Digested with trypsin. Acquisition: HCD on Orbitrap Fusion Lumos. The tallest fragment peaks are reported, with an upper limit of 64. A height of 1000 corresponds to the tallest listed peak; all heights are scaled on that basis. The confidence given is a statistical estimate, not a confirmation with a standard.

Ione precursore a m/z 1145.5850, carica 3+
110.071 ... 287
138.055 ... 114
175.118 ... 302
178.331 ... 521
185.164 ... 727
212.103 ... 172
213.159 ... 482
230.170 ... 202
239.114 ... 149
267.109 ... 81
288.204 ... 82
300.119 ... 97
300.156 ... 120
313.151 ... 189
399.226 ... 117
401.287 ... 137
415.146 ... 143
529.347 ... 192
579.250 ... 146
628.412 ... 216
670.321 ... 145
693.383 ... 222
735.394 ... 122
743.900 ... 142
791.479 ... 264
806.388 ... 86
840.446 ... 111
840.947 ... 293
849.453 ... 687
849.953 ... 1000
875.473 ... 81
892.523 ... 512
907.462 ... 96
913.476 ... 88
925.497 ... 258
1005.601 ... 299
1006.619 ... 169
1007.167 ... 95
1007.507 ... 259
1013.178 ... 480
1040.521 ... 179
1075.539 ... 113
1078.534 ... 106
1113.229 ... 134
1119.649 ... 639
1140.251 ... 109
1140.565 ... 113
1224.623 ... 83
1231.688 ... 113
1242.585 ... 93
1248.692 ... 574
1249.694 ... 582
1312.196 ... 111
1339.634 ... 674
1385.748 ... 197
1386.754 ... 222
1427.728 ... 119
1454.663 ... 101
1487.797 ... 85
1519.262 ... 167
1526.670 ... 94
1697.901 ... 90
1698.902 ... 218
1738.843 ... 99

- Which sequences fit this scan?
  * VLADPSDDTK(tmt)GFFDPNTHENLTYVQLLR (0.99)

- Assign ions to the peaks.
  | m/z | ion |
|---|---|
| 175.118 | y1 +R |
| 288.204 | y2 +L |
| 401.287 | y3 +L |
| 529.347 | y4 +Q |
| 628.412 | y5 +V |
| 791.479 | y6 +Y |
| 892.523 | y7 +T |
| 1005.601 | y8 +L |
| 1119.649 | y9 +N |
| 1248.692 | y10 +E |
| 1385.748 | y11 +H |
| 693.383 | y11²⁺ |
| 743.900 | y12²⁺ +T |
| 1697.901 | y14 +PN |
| 849.453 | y14²⁺ |
| 213.159 | b2 +VL |
| 399.226 | b4 +AD |
| 1231.688 | y10-NH3 |
| 735.394 | y12-NH3²⁺ |
| 840.446 | y14-H2O²⁺ |
| 840.947 | y14-NH3²⁺ |
| 185.164 | a2 |
| 212.103 | int PN |
| 239.114 | int TH |
| 267.109 | int HE |
| 300.119 | int DPS |
| 300.156 | int LAD |
| 313.151 | int PNT |
| 415.146 | int DPSD |
| 579.250 | int PNTHE |
| 110.071 | immonium H |
| 230.170 | intact tag |
| 849.953 | y14²⁺ 13C |
| 1249.694 | y10 13C |
| 1386.754 | y11 13C |

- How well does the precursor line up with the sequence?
  Calculated m/z 1145.5858 implies an error of -0.7 ppm.